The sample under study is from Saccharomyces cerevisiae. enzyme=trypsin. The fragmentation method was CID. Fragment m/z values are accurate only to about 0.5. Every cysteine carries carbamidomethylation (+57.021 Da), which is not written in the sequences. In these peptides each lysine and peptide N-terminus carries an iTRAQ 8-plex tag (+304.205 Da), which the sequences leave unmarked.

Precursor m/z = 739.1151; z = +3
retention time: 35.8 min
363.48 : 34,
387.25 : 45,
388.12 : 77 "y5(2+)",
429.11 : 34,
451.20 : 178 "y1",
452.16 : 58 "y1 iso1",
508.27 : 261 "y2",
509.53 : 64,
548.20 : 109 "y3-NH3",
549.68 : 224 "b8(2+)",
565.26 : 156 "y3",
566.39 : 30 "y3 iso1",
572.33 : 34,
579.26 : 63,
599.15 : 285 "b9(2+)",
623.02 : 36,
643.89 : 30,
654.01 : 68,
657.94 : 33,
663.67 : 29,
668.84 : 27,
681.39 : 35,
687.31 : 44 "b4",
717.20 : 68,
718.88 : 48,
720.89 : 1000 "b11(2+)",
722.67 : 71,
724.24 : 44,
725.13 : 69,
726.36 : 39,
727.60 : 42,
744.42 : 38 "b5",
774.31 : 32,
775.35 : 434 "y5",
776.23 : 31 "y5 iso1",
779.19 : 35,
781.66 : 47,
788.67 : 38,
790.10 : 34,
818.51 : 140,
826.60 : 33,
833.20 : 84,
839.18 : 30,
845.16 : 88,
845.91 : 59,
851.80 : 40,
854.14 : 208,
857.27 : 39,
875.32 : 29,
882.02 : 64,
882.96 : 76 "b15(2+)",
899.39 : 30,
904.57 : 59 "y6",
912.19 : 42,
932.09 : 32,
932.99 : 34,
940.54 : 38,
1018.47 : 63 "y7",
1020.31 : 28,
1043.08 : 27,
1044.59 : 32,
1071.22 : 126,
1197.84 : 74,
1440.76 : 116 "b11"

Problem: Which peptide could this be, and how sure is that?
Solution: SPVVGIQIVNEPLGGK - confident

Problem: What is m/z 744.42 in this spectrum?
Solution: Assignment for m/z 744.42: b5, i.e. the first 5 residues (SPVVG), charge 1+.

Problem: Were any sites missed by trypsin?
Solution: Zero.

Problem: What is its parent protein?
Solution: Glucan 1,3-beta-glucosidase 2 (EXG2, P52911), residues 244 to 259.